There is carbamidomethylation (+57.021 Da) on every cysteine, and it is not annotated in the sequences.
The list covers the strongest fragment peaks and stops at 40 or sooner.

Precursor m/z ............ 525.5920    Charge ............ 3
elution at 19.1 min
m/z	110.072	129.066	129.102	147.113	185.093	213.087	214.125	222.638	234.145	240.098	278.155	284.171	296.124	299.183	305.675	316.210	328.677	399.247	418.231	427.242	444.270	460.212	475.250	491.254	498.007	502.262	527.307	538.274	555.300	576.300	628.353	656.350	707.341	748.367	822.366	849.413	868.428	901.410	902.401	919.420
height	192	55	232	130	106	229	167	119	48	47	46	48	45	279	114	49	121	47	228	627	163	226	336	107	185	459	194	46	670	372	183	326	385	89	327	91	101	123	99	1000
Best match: RAAQQTPDMTGPSSK (0.99)
Backbone bonds with an ion: 11 of 14 | Protein: Zinc finger protein 521 (ZNF521, Q96K83) | Protein positions: 385-399
Fragment assignments: 919.420 [y(9)], 555.300 [b(5)], 427.242 [b(4)], 707.341 [y(7)], 576.300 [y(6)], 475.250 [y(5)], 822.366 [y(8)], 656.350 [b(6)], 299.183 [b(3)], 129.102 [y(1)-H2O], 213.087 [internal-PD], 418.231 [y(4)], 460.212 [y(9)++], 527.307 [a(5)], 628.353 [a(6)], 214.125 [b(4)++], 147.113 [y(1)], 901.410 [y(9)-H2O], 328.677 [b(6)++], 185.093 [internal-PS], 868.428 [b(8)], 902.401 [y(9)-NH3], 234.145 [y(2)], 399.247 [a(4)], 278.155 [b(5)++], 538.274 [b(5)-NH3]

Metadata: Organism: Homo sapiens. Experimental condition: strain: U2OS; treatment: hydroxyurea; time: 24 h; extract: His10-SUMO-2 conjugate purification (denaturing). Digest: trypsin. Fragmentation type: HCD.